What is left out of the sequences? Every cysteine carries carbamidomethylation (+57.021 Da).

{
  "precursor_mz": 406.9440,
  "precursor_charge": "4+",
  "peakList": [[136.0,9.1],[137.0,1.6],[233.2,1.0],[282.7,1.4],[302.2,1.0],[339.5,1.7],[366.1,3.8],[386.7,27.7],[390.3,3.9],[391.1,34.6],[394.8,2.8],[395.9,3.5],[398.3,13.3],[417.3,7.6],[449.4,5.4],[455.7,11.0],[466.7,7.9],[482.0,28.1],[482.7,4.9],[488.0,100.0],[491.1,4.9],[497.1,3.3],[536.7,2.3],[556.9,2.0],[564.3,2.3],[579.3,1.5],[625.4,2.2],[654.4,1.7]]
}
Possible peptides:
#1 YPDHM[Oxidation]K[Label:13C(6)15N(2)]QHDFFK[Label:13C(6)15N(2)] | almost certain
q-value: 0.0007
Species: Aequorea victoria
Interpreted peaks:
immonium Y	136.0
y9+++	417.3
y3+	449.4
y10+++	455.7
y11-H2O+++	482.0
y11+++	488.0
y4+	564.3
y9++	625.4

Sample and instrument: Sample organism: Homo sapiens. Experimental condition: strain: 293T; material: cell lysate; extract: streptavidin affinity purification. Proteins were subjected to digestion with trypsin. Acquisition instrument: LTQ Orbitrap Velos. The fragment scans are low resolution (about ±0.5 m/z).